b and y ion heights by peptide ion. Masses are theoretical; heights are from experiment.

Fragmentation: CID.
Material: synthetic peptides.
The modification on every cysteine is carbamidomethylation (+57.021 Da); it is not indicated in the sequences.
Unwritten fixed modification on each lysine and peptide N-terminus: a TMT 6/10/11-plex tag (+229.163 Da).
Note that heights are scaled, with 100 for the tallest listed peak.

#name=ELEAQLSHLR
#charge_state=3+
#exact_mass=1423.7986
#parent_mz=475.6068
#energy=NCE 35
175.1190;30 (y1)
213.1346;12 (y3++)
256.6506;11 (y4++)
288.2030;21 (y2)
313.1927;22 (y5++)
359.2128;14 (b1)
377.2219;13 (y6++)
412.7405;54 (y7++)
425.2619;62 (y3)
472.2969;1 (b2)
512.2939;100 (y4)
533.8038;6 (y9++)
569.3087;18 (b8++)
601.3395;84 (b3)
625.3780;95 (y5)
672.3766;29 (b4)
753.4366;8 (y6)
800.4351;66 (b5)
913.5192;4 (b6)
1000.5513;4 (b7)

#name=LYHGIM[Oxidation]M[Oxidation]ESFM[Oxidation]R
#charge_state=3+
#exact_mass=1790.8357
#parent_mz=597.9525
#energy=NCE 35
322.1544;50 (y2)
350.7026;100 (b4++)
407.2447;38 (b5++)
480.7624;75 (b6++)
490.1877;50 (y7++)
506.3176;38 (b2)
554.2800;25 (b7++)
575.2405;25 (y9++)
618.8013;25 (b8++)
643.3765;88 (b3)
685.2974;25 (y5)
700.3979;25 (b4)
809.3693;12 (b11++)
813.4821;25 (b5)
832.3328;25 (y6)
979.3682;25 (y7)

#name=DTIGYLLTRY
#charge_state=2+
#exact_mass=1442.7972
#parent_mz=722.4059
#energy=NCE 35
338.1823;4 (y2)
345.1971;39 (b1)
439.2299;6 (y3)
446.2448;24 (b2)
552.3140;9 (y4)
559.3289;21 (b3)
616.3503;25 (b4)
631.8690;100 (b9++)
665.3981;13 (y5)
779.4137;63 (b5)
828.4614;12 (y6)
885.4828;57 (y7)
892.4977;80 (b6)
998.5670;27 (y8)
1005.5818;46 (b7)
1099.6146;67 (y9)
1106.6295;15 (b8)

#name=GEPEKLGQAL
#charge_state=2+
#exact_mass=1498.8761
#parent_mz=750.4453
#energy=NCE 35
287.1917;6 (b1)
388.2191;18 (y4)
416.2343;44 (b2)
500.2974;22 (b5++)
513.2870;1 (b3)
542.8318;17 (y8++)
556.8394;31 (b6++)
585.3502;23 (b7++)
642.3297;21 (b4)
649.3795;83 (b8++)
684.8980;100 (b9++)
858.5610;17 (y6)
987.6036;1 (y7)
999.5875;4 (b5)
1084.6564;61 (y8)
1112.6716;3 (b6)
1169.6930;3 (b7)
1213.6990;3 (y9)

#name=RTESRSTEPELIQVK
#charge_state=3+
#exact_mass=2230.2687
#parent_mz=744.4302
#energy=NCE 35
358.7470;2 (y4++)
376.2757;38 (y1)
386.2713;7 (b1)
415.2891;1 (y5++)
430.2510;7 (b5++)
475.3441;19 (y2)
487.3190;6 (b2)
524.2908;6 (b7++)
528.3367;6 (y7++)
588.8121;100 (b8++)
603.4027;27 (y3)
616.3616;24 (b3)
637.3386;5 (b9++)
643.3819;6 (y9++)
686.8979;20 (y10++)
701.8598;35 (b10++)
703.3936;7 (b4)
716.4868;34 (y4)
758.4019;11 (b11++)
764.9484;3 (y11++)
808.4645;67 (y12++)
814.9439;8 (b12++)
829.5709;29 (y5)
859.4948;4 (b5)
872.9858;5 (y13++)
878.9732;20 (b13++)
923.5096;22 (y14++)
928.5074;13 (b14++)
946.5267;3 (b6)
958.6135;4 (y6)
1055.6663;55 (y7)
1176.6171;3 (b8)
1184.7089;2 (y8)
1285.7565;2 (y9)
1372.7885;1 (y10)
1402.7124;2 (b10)

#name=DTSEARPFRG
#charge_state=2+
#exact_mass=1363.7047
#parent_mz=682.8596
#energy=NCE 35
345.1971;13 (b1)
352.2036;6 (y6++)
416.7249;1 (y7++)
445.2325;2 (b6++)
446.2448;2 (b2)
460.2408;2 (y8++)
476.2616;17 (y4)
493.7589;1 (b7++)
510.7647;89 (y9++)
533.2769;3 (b3)
567.2931;4 (b8++)
632.3627;3 (y5)
645.3436;100 (b9++)
662.3195;49 (b4)
703.3998;20 (y6)
733.3566;2 (b5)
889.4577;8 (b6)
919.4744;1 (y8)
1020.5221;12 (y9)
1133.5789;2 (b8)

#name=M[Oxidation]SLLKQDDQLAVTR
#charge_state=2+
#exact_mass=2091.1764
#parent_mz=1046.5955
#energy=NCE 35
375.2350;3 (y3)
377.2056;1 (b1)
446.2722;1 (y4)
559.3562;4 (y5)
577.3217;4 (b3)
687.4148;100 (y6)
690.4058;4 (b4)
701.8962;3 (y10++)
703.3917;3 (b8++)
758.4382;7 (y11++)
802.4418;72 (y7)
814.9803;6 (y12++)
858.4963;10 (y13++)
859.4816;7 (b11++)
917.4687;8 (y8)
959.5396;3 (b13++)
1175.7223;2 (b6)
1290.7491;32 (b7)
1402.7852;8 (y10)
1405.7761;56 (b8)
1515.8693;9 (y11)
1533.8347;1 (b9)
1628.9532;5 (y12)
1646.9188;3 (b10)
1715.9854;8 (y13)
1717.9559;5 (b11)
1817.0243;3 (b12)
1918.0720;4 (b13)

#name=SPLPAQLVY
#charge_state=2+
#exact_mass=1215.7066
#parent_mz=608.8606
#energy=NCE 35
281.1496;25 (y2)
527.3391;100 (b3)
690.3821;75 (y6)
823.4875;75 (b6)
936.5716;100 (b7)